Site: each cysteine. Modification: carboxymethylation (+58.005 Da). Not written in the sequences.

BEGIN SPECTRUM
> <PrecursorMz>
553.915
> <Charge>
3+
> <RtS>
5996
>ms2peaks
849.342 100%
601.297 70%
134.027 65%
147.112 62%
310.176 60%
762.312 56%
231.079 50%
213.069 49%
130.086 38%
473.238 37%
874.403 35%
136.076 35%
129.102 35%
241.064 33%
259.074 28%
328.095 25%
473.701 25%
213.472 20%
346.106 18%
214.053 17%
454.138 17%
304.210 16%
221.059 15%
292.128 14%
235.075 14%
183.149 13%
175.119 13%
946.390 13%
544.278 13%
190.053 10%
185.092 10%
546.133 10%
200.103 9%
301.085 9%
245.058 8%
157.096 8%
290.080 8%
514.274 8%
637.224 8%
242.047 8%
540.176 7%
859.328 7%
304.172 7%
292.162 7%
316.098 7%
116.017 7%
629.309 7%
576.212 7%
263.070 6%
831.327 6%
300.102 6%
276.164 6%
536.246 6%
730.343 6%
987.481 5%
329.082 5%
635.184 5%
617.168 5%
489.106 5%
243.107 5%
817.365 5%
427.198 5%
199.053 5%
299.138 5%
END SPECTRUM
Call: CTAQNPLGSTDTHTR 90%
Mods: only the fixed ones; Theoretical neutral mass: 1658.7318 Da; Explained intensity: 16%; Cleavages seen: 10 of 14; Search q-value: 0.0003; Precursor neutral mass: 1658.723 Da; Order not shown by the fragments: C1-T2, A3-N5, T12-H13
Ions assigned: 175.119 [y1] | 276.164 [y2] | 514.274 [y4] | 629.309 [y5] | 730.343 [y6] | 817.365 [y7] | 874.403 [y8] | 987.481 [y9] | 263.070 [b2] | 576.212 [b5] | 245.058 [b2-H2O] | 316.098 [b3-H2O] | 134.027 [a1] | 235.075 [a2]
Likely co-fragmented peptide: CPSCGAYYK (2+, m/z 554.21): 147.112 [y1] | 259.074 [b2] | 310.176 [y2] | 346.106 [b3] | 473.238 [y3] | 544.278 [y4] | 601.297 [y5] | 635.184 [b6] | 762.312 [y6] | 849.342 [y7]

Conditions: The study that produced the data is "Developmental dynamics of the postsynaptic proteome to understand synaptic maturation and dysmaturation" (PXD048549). The study covers Callithrix jacchus and Mus musculus. The sample: health: normal; time: adult; extract: postsynaptic density fraction. Proteolysis was carried out with trypsin. MS/MS on Q Exactive HF-X, fragmentation by HCD.